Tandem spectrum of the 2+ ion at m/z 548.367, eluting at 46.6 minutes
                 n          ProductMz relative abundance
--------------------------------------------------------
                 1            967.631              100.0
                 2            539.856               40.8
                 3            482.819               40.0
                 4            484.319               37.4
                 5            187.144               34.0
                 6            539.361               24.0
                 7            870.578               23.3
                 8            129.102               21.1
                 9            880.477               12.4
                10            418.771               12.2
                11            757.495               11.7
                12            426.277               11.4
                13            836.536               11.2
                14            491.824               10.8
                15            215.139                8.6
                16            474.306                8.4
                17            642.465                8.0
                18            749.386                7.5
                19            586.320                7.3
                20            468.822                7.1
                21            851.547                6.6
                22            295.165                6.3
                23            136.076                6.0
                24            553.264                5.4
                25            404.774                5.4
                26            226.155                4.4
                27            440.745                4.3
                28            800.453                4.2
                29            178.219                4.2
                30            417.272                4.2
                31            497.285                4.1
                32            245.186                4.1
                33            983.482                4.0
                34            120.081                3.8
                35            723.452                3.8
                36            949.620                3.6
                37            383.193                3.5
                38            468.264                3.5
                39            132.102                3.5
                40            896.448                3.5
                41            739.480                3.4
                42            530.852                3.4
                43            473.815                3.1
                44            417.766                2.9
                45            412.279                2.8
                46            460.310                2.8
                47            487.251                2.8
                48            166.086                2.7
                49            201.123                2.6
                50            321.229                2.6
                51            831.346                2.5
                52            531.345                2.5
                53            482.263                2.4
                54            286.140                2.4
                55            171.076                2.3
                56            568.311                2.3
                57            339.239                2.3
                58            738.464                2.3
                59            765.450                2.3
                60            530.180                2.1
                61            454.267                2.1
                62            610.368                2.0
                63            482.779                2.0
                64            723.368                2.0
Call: KPLDRKLIL
Conf.: 0.99
Chemical formula: C51H94N14O12
Share of listed intensity explained: 61%
Cleavages seen: 8 of 8
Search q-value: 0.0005
Source protein: Transketolase (TKT, P29401)
Location: 538-546
Measured neutral mass: 1094.719 Da
Fragment ions: y8+ 967.631 | p-NH3++ 539.856 | b8++ 482.819 | y8++ 484.319 | p-H2O++ 539.361 | y7+ 870.578 | y6+ 757.495 | b7++ 426.277 | b8-NH3++ 474.306 | y5+ 642.465 | b7+ 851.547 | b2+ 226.155 | b7-H2O++ 417.272 | y2+ 245.186 | internal PLDRKL 723.452 | y8-H2O+ 949.620 | y1+ 132.102 | y6-H2O+ 739.480 | b8-H2O++ 473.815 | b7-NH3++ 417.766 | b3-H2O+ 321.229 | b3+ 339.239 | b6+ 738.464 | b4+ 454.267 | b5+ 610.368

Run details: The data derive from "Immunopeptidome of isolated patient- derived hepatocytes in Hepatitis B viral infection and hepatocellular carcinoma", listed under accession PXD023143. Sample from Homo sapiens. Experimental condition: extract: HLA-I bound peptides (immunoprecipitation). The experiment did not involve protease digestion of the sample. MS instrument: Orbitrap Fusion Lumos | fragmentation: HCD.